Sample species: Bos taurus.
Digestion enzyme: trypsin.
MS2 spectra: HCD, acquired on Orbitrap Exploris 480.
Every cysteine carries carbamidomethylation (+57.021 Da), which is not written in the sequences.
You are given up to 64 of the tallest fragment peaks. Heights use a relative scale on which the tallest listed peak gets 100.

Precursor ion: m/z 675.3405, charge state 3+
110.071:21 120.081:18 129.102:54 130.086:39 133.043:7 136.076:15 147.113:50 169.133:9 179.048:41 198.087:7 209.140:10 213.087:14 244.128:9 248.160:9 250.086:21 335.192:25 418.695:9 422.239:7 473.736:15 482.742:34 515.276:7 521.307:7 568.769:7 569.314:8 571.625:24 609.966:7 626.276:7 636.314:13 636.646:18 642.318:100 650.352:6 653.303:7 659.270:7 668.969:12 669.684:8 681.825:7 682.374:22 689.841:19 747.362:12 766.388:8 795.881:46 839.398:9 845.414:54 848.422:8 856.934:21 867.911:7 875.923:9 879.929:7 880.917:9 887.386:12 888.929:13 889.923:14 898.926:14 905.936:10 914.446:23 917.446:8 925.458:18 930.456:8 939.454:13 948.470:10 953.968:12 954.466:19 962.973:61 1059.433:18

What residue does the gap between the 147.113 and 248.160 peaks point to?
Subtraction gives 101.047, which matches the residue mass of threonine (T) (101.048).

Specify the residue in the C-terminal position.
K, lysine.

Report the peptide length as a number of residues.
Its length is 17 residues.

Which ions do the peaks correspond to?
147.113: y1
248.160: y2
335.192: y3
682.374: y11^2+
856.934: y14^2+
571.625: y14^3+
914.446: y15^2+
609.966: y15^3+
962.973: y16^2+
642.318: y16^3+
681.825: b11^2+
845.414: b14^2+
888.929: b15^2+
939.454: b16^2+
129.102: y1-H2O
130.086: y1-NH3
848.422: y14-NH3^2+
905.936: y15-NH3^2+
953.968: y16-H2O^2+
954.466: y16-NH3^2+
879.929: b15-H2O^2+
930.456: b16-H2O^2+
169.133: a2
120.081: immonium F
136.076: immonium Y

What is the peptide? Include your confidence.
  VPDFSDYRRPEVLDSTK: near certain